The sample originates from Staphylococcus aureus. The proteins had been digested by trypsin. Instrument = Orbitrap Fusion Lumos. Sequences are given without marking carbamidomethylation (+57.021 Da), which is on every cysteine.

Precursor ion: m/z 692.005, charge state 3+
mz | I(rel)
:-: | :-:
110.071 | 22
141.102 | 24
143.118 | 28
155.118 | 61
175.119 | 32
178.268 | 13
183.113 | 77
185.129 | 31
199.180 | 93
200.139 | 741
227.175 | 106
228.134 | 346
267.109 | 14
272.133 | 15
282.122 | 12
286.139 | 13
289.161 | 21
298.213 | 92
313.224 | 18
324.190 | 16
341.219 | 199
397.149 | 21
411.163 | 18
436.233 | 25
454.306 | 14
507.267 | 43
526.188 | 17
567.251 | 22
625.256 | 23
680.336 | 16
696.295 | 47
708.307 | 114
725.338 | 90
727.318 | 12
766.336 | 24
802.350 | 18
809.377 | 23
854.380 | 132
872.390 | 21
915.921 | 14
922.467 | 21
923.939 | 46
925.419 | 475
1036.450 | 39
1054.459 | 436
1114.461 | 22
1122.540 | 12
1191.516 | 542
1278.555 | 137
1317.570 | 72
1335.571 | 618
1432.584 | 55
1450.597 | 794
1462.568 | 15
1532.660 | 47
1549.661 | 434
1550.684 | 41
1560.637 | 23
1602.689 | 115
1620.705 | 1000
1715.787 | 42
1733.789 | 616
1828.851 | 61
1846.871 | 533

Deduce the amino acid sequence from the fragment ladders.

At charge 3+, a precursor m/z of 692.005 gives a neutral mass of 2072.993 Da.

Reading from the C-terminal end, the y series starts at water plus a proton (19.018):
y1 175.119: +156.101 = R
y2 289.161: +114.042 = N
y3 436.233: +147.072 = F
y4 507.267: +71.034 = A
y? 725.338: +218.071 = a gap that may be A + M(+15.99), or M + S (this step gives no order)
y? 854.380: +129.042 = E
y? 925.419: +71.039 = A
y? 1054.459: +129.040 = E
y? 1191.516: +137.057 = H
y? 1278.555: +87.039 = S
y? 1335.571: +57.016 = G
y? 1450.597: +115.026 = D
y? 1549.661: +99.064 = V
y? 1620.705: +71.044 = A
y? 1733.789: +113.084 = L/I
y? 1846.871: +113.082 = L/I
Delta (MH+ - last y): 227.13 = a gap that may be A + R, or L/I + N, or Q + V (this step gives no order)

The b series goes from the N-terminus, and its starting value is a proton (1.007):
b2 228.134: +227.127 = a gap that may be A + R, or L/I + N, or Q + V (this step gives no order)
b3 341.219: +113.085 = L/I
b4 454.306: +113.087 = L/I

From these steps alone: <gap 227.127>LLAVDGSHEAE<gap 218.071>AFNR. Leu and Ile weigh the same, so both are written L.

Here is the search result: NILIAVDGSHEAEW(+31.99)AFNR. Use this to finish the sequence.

227.127 = NI (calculated 227.127)
218.071 = W(+31.99) (calculated 218.069)
Calculated mass 2072.992 Da; observed 2072.993 Da.

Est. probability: 90%
Ion assignments: 110.071 -> Imm-H, 175.119 -> y1, 185.129 -> int(IA), 199.180 -> int(IL-CO), 200.139 -> a2, 227.175 -> int(IL), 228.134 -> b2, 267.109 -> int(HE), 272.133 -> y2-NH3, 282.122 -> int(GSH), 286.139 -> int(AVD), 289.161 -> y2, 298.213 -> int(LIA), 313.224 -> a3, 324.190 -> b3-NH3, 341.219 -> b3, 397.149 -> int(DGSH), 411.163 -> int(GSHE), 436.233 -> y3, 454.306 -> b4, 507.267 -> y4, 708.307 -> y5-NH3, 725.338 -> y5, 766.336 -> y13-H2O^2, 802.350 -> y14-NH3^2, 854.380 -> y6, 923.939 -> y16^2, 925.419 -> y7, 1036.450 -> y8-H2O, 1054.459 -> y8, 1191.516 -> y9, 1278.555 -> y10, 1317.570 -> y11-H2O, 1335.571 -> y11, 1432.584 -> y12-H2O, 1450.597 -> y12, 1549.661 -> y13, 1602.689 -> y14-H2O, 1620.705 -> y14, 1715.787 -> y15-H2O, 1733.789 -> y15, 1828.851 -> y16-H2O, 1846.871 -> y16